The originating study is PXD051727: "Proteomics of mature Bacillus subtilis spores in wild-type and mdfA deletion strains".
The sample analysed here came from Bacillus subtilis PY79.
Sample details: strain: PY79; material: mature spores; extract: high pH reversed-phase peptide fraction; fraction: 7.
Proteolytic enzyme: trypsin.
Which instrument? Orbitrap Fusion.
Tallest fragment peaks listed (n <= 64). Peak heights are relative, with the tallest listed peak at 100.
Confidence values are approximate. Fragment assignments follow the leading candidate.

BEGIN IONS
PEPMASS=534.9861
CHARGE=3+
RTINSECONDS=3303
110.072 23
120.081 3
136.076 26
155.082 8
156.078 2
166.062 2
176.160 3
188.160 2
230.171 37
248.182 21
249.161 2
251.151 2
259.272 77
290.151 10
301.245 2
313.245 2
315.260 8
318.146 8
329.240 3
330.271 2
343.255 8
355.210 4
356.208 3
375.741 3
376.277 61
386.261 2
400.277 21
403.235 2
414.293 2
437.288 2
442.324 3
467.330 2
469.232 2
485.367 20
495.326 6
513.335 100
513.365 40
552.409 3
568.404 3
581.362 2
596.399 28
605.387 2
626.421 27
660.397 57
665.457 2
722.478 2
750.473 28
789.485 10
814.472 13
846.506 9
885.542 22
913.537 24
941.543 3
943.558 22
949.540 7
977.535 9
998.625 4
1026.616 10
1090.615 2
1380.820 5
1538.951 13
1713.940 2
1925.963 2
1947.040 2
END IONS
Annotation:
| m/z | ion |
|---|---|
| 376.277 | y1 +K(+229.16) |
| 513.335 | y2 +H |
| 626.421 | y3 +I |
| 789.485 | y4 +Y |
| 846.506 | y5 +G |
| 943.558 | y6 +P |
| 343.255 | b1 +(+229.16)-I |
| 400.277 | b2 +G |
| 513.365 | b3 +I |
| 660.397 | b4 +M(+15.99) |
| 814.472 | b6 +PG |
| 977.535 | b7 +Y |
| 1090.615 | b8 +I |
| 495.326 | y2-H2O |
| 596.399 | b4-CH4SO |
| 750.473 | b6-CH4SO |
| 913.537 | b7-CH4SO |
| 1026.616 | b8-CH4SO |
| 315.260 | a1 |
| 485.367 | a3 |
| 949.540 | a7 |
| 155.082 | internal PG |
| 251.151 | internal IH |
| 318.146 | internal PGY |
| 110.072 | imm. H |
| 136.076 | imm. Y |
| 230.171 | whole tag |
Putative peptide: (+229.16)-IGIM(+15.99)PGYIHK(+229.16)
Estimated probability: 99%
Formula: C69[13C]8H125N15[15N]2O17S; Monoisotopic mass: 1601.9369 Da; Error: -0.3 ppm; Bonds covered: 9 of 9; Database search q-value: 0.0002; Species: Bacillus subtilis; Residues the ladder does not order: none